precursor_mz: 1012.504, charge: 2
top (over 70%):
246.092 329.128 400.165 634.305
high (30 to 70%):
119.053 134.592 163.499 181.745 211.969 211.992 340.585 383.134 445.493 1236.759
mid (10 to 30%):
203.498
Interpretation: NMTAIGQYEGIIVSLDDGK
Conf.: 0.60
Could also be: another sequence or form 0.40
Measured neutral mass: 2022.993 Da
Matched peaks:
m/z 246.092: b2
m/z 329.128: b3-H2O
m/z 400.165: b4-H2O
m/z 634.305: y6

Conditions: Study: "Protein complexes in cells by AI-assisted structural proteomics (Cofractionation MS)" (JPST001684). The sample material stems from Bacillus subtilis subsp. subtilis str. 168. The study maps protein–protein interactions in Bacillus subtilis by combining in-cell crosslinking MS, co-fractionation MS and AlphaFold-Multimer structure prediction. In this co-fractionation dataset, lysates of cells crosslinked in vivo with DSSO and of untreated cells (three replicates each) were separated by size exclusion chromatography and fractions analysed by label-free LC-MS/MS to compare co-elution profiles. Recorded for this sample: strain: 168. Peptides were produced with trypsin as the protease. Mass spectrometer used: Q Exactive.